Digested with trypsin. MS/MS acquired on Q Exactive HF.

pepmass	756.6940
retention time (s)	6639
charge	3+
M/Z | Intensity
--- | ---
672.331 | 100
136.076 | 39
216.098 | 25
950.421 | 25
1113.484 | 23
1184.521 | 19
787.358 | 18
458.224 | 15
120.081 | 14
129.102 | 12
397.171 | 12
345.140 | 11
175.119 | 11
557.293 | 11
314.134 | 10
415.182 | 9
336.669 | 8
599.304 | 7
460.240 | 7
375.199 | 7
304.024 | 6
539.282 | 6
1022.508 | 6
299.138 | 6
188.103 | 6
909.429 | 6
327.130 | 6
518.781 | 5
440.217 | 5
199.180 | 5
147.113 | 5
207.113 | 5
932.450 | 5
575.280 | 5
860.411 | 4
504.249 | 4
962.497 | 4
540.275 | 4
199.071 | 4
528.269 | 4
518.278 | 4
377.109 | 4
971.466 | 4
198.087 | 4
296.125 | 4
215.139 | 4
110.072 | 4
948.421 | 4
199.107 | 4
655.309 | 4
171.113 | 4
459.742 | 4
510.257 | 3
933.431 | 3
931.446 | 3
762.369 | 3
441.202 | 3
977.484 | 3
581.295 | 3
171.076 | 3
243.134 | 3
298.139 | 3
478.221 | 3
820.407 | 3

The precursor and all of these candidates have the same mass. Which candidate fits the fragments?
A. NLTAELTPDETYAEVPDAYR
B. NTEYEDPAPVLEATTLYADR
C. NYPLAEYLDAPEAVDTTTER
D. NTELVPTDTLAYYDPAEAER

Which one? D, NTELVPTDTLAYYDPAEAER. b and y ions matched in the spectrum: 1 for A, 3 for B, 1 for C and 15 for D.

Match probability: 99%
Annotated peaks: imm. Y at 136.076, internal PT-CO at 171.113, y1 at 175.119, y3++ at 188.103, b2-H2O at 198.087, b2-NH3 at 199.071, internal PT at 199.107, internal TL at 215.139, b2 at 216.098, internal EL at 243.134, internal PTD-H2O at 296.125, internal PAE at 298.139, internal PTD at 314.134, b3-H2O at 327.130, y6++ at 336.669, b3 at 345.140, y3 at 375.199, internal PTDT at 415.182, b4-H2O at 440.217, b4-NH3 at 441.202, b4 at 458.224, internal PTDTL at 528.269, b5-H2O at 539.282, b5 at 557.293, y5 at 575.280, internal PTDTLA at 599.304, y6-NH3 at 655.309, y6 at 672.331, y7 at 787.358, y8 at 950.421, b9 at 971.466, y9 at 1113.484, y10 at 1184.521